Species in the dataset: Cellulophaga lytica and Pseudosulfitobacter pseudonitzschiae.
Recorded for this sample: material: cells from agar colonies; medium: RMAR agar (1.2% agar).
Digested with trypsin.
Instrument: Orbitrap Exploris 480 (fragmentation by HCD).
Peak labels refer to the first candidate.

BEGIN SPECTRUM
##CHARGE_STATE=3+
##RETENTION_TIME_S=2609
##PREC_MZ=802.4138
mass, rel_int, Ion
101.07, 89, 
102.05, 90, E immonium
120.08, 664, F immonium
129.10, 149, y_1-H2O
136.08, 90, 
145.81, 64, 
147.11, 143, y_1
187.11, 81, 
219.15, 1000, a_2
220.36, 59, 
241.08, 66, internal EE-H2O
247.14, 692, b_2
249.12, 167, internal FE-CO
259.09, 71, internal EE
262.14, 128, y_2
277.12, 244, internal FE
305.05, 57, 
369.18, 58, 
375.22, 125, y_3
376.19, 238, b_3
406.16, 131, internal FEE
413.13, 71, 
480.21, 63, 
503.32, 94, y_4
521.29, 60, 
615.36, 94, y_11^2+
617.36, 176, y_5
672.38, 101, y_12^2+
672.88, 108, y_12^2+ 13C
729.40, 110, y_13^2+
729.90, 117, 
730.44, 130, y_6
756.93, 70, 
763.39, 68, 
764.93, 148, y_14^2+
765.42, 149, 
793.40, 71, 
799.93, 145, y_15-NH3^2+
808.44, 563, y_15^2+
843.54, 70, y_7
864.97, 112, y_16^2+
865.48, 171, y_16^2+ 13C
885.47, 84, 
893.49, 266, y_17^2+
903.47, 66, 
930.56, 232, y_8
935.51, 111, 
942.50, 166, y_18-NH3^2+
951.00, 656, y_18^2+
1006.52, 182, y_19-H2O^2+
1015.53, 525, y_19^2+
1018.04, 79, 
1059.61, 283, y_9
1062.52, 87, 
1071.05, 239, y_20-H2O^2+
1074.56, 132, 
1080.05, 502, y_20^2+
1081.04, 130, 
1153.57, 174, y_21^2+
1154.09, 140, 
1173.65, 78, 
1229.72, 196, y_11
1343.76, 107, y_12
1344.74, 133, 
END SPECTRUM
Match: VFEEN(deam)GISANNGLESLLNKLDK, 0.99
PTMs: deamidation on N5; Elemental formula: C104H169N27O38; Monoisotopic mass: 2404.2122 Da; Mass error: +3.1 ppm; Share of listed intensity explained: 81%; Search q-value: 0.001; Source protein: Isocitrate dehydrogenase [NADP] (Celly_0015, F0RFA8); Residues: 283-304; Species: Cellulophaga lytica; Measured neutral mass: 2404.220 Da; Residues whose order the peaks leave open: G12-L13